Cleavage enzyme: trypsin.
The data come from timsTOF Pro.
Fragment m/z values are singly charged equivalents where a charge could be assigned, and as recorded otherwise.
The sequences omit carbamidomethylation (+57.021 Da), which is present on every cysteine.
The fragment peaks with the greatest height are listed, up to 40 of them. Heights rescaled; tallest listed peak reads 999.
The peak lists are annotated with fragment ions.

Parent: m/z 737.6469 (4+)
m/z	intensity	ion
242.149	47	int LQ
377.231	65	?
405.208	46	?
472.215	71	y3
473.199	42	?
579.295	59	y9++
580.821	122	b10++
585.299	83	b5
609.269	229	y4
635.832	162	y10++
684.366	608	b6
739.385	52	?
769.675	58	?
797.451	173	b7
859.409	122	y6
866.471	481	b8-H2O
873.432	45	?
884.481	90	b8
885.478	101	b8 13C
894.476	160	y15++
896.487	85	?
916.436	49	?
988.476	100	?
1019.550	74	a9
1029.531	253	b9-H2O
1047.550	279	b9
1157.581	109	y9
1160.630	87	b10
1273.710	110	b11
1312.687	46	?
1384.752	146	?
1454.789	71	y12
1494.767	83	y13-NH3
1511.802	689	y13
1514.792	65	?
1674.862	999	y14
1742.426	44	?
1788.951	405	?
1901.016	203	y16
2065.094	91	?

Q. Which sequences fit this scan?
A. RLDEAVISYILYGALLGLQHLHCHR
Certainty: very strong, 99%
Lower-ranked matches: -

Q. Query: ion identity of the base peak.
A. It is y14 at m/z 1674.862: the last 14 residues (YGALLGLQHLHCHR), charge 1+.

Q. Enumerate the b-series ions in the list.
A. b5, b6, b7, b8, b9, b10 and b11.